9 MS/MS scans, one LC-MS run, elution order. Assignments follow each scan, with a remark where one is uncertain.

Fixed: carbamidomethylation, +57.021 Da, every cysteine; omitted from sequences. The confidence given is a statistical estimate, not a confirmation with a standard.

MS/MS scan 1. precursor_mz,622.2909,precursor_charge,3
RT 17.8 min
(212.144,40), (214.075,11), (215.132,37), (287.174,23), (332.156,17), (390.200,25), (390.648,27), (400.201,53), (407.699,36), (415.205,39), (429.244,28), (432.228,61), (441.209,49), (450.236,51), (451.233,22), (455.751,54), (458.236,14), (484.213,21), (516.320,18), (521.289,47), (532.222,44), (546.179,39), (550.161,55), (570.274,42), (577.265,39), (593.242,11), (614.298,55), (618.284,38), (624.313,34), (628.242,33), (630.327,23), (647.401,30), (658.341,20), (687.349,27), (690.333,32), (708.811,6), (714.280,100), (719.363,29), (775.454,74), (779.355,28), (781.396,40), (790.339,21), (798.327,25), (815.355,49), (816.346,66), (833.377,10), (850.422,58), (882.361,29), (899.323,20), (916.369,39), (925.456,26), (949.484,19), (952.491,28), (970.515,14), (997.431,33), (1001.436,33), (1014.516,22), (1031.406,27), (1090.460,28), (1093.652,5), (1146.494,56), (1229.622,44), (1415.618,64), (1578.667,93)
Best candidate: GTKYPATMVTTGDHDDR
Estimated confidence: high
Other possibilities: none close
Share of listed intensity explained: 29%; Bond coverage: 6 of 16; Residues whose order the peaks leave open: G1-K3, P5-T7, G12-R17
Annotation: 287.17 [b(3)+], 432.23 [b(4)-H2O+], 450.24 [b(4)+], 714.28 [y(6)+], 719.36 [b(7)+], 779.36 [b(15)-H2O++], 833.38 [b(8)-NH3+], 850.42 [b(8)+], 916.37 [y(8)+], 949.48 [b(9)+], 997.43 [y(9)-H2O+], 1146.49 [y(10)+], 1415.62 [y(13)+], 1578.67 [y(14)+]

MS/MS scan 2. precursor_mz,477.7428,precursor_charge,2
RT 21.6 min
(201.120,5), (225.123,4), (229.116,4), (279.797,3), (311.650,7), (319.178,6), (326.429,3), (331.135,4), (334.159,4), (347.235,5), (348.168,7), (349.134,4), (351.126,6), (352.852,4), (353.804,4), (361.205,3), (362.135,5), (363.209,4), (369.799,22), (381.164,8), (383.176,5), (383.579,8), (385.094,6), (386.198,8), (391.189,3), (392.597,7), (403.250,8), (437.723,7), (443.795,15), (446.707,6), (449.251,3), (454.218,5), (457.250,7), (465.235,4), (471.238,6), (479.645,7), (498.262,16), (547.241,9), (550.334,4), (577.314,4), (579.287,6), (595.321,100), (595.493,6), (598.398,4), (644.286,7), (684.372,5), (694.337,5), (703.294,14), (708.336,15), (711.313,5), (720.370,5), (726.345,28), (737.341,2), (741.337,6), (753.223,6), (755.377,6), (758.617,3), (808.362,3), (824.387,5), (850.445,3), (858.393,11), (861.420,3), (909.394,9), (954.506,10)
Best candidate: DIMPHVDK
Estimated confidence: very high
Other possibilities: none close
Share of listed intensity explained: 25%; Bond coverage: 5 of 7; Residues whose order the peaks leave open: D1-I2, V6-D7
Annotation: 201.12 [a(2)+], 229.12 [b(2)+], 361.21 [y(3)+], 498.26 [y(4)+], 595.32 [y(5)+], 808.36 [b(7)+]

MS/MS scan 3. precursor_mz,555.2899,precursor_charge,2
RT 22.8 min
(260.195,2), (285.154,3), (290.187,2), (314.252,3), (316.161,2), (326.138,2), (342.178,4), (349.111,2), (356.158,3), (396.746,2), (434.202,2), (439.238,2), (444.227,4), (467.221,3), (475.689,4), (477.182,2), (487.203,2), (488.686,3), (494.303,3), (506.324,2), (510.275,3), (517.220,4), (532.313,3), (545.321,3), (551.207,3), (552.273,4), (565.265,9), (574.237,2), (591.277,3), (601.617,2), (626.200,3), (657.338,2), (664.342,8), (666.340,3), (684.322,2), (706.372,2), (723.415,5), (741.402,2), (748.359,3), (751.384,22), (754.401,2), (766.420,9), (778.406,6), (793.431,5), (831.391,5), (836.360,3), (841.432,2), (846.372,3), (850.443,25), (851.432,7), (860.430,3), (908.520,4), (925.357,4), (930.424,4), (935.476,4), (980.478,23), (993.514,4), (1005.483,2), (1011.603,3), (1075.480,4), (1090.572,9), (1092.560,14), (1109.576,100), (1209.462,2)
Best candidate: KMVSVEFNR
Estimated confidence: very high
Other possibilities: none close
Share of listed intensity explained: 20%; Bond coverage: 5 of 8; Residues whose order the peaks leave open: K1-M2, E6-N8
Annotation: 342.18 [b(3)-NH3+], 545.32 [b(5)+], 565.27 [y(4)+], 657.34 [b(6)-NH3+], 664.34 [y(5)+], 751.38 [y(6)+], 850.44 [y(7)+], 935.48 [b(8)+]

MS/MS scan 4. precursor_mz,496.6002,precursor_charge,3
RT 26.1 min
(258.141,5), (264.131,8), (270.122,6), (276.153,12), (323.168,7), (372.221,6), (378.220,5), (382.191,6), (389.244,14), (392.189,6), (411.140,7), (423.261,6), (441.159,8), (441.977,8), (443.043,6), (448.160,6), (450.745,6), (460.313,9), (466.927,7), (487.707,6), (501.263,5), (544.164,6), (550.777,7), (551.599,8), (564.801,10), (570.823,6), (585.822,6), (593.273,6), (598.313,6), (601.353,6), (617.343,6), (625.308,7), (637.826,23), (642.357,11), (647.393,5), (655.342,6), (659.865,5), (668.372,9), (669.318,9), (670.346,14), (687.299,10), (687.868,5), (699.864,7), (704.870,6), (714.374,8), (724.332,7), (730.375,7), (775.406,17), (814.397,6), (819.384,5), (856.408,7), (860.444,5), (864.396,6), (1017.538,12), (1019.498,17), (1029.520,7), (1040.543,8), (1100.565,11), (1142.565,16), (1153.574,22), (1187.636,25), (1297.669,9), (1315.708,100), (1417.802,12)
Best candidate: ATGAGLNKEWAIEK
Estimated confidence: high
Other possibilities: none close
Share of listed intensity explained: 33%; Bond coverage: 6 of 13; Residues whose order the peaks leave open: A1-T2, G3-A4, G5-L6, N7-K8, E9-A11, E13-K14
Annotation: 258.14 [y(2)-H2O+], 276.15 [y(2)+], 389.24 [y(3)+], 585.82 [y(10)-NH3++], 598.31 [b(12)-NH3++], 699.86 [y(13)-H2O++], 775.41 [y(6)+], 1017.54 [y(8)+], 1187.64 [y(10)+], 1297.67 [y(12)-H2O+], 1315.71 [y(12)+]

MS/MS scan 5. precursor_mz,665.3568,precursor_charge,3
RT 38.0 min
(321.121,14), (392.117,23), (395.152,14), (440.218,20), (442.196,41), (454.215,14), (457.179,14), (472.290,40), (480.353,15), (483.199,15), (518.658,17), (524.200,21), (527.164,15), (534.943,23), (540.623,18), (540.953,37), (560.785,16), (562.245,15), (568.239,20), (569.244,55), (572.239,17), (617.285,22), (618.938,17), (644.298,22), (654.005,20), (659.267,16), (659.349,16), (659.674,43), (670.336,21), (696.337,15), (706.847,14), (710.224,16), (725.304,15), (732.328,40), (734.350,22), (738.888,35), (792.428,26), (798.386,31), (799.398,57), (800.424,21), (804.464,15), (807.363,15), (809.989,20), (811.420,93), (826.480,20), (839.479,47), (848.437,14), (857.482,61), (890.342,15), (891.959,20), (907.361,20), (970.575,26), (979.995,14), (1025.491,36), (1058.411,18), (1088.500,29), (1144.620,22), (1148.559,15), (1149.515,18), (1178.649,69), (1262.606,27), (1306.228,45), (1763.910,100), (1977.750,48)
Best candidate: LVSGPESQPEIGNTLPLSR
Estimated confidence: high
Other possibilities: none close
Share of listed intensity explained: 26%; Bond coverage: 5 of 18; Residues whose order the peaks leave open: L1-S7, P9-E10, G12-L15, P16-R19
Annotation: 472.29 [y(4)+], 659.35 [prec-H2O+++], 659.67 [prec-NH3+++], 670.34 [b(7)+], 798.39 [b(8)+], 839.48 [y(8)-H2O+], 857.48 [y(8)+], 970.58 [y(9)+], 1178.65 [y(11)-H2O+], 1763.91 [y(17)-H2O+]

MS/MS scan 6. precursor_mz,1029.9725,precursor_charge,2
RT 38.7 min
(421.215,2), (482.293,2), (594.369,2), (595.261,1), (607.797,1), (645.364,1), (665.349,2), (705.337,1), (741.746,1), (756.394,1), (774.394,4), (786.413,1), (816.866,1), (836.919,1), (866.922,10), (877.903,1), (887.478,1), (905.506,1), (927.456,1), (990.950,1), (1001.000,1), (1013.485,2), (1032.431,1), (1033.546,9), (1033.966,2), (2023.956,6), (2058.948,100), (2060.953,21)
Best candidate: YYPNTSYDKFINSFDGK
Estimated confidence: low
Other possibilities: none close
Annotation: 866.92 [y(15)++], 927.46 [y(8)+], 2058.95 [prec+]

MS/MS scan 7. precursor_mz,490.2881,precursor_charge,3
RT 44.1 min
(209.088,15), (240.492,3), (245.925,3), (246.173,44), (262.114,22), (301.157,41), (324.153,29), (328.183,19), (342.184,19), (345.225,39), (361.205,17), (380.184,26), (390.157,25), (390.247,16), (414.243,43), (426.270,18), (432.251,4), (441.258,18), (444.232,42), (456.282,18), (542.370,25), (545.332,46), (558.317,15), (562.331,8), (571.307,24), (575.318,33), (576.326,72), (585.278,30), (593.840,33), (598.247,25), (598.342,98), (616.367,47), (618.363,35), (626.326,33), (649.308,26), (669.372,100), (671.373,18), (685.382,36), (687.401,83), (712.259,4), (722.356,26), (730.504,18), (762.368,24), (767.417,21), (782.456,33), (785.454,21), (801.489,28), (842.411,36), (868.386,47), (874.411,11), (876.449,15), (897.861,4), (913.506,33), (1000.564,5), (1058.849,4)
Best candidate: AIHYLALAAIADVK
Estimated confidence: very high
Other possibilities: none close
Share of listed intensity explained: 27%; Bond coverage: 7 of 13; Residues whose order the peaks leave open: A1-L5, D12-K14
Annotation: 361.21 [y(3)+], 432.25 [y(4)+], 545.33 [y(5)+], 598.34 [b(5)+], 616.37 [y(6)+], 669.37 [b(6)+], 687.40 [y(7)+], 782.46 [b(7)+]

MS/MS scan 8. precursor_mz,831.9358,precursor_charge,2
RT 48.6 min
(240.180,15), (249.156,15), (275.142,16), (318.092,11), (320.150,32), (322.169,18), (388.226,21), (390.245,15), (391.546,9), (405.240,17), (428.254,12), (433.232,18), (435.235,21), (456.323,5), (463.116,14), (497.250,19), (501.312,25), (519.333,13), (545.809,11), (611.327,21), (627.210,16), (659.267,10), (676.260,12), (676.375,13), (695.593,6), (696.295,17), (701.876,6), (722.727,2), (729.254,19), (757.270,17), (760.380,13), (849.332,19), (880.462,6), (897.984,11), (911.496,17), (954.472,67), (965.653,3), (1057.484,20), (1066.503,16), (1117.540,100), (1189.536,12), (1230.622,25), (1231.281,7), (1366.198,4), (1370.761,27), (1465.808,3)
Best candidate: GVYILYYDSDLTIK
Estimated confidence: low
Other possibilities: GVYILYYDSDLTLK [low]
Annotation for the leading candidate: 318.09 [int DSD], 954.47 [y(8)+], 1117.54 [y(9)+], 1189.54 [b(10)+], 1230.62 [y(10)+]

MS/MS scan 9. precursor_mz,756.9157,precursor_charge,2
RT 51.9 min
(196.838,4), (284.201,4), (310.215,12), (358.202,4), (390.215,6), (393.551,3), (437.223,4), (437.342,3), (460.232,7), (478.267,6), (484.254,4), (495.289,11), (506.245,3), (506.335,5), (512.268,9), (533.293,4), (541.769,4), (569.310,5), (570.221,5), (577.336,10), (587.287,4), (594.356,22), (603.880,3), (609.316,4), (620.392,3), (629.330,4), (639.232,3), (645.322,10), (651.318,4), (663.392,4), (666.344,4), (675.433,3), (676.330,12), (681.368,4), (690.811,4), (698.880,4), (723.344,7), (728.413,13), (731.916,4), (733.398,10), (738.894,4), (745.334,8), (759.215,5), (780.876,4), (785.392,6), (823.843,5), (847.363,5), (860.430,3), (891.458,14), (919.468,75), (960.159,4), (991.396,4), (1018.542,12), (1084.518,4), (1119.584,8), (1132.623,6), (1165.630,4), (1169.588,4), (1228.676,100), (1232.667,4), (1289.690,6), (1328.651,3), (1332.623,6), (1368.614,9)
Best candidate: ANVPIVPVAFDWGK
Estimated confidence: high
Other possibilities: none close
Share of listed intensity explained: 50%; Bond coverage: 5 of 13; Residues whose order the peaks leave open: A1-V3, P4-I5, P7-V8, A9-D11, W12-K14
Annotation: 310.22 [int VPI], 390.22 [y(3)+], 460.23 [y(8)++], 478.27 [b(5)-NH3+], 495.29 [b(5)+], 506.34 [int PIVPV], 577.34 [b(6)-NH3+], 594.36 [b(6)+], 723.34 [y(6)+], 919.47 [y(8)+], 1018.54 [y(9)+], 1228.68 [y(11)+]

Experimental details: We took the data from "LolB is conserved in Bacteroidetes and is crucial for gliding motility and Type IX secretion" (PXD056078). The biological material was derived from Flavobacterium johnsoniae. The digesting enzyme was trypsin. Tandem mass spectra were obtained on timsTOF Pro.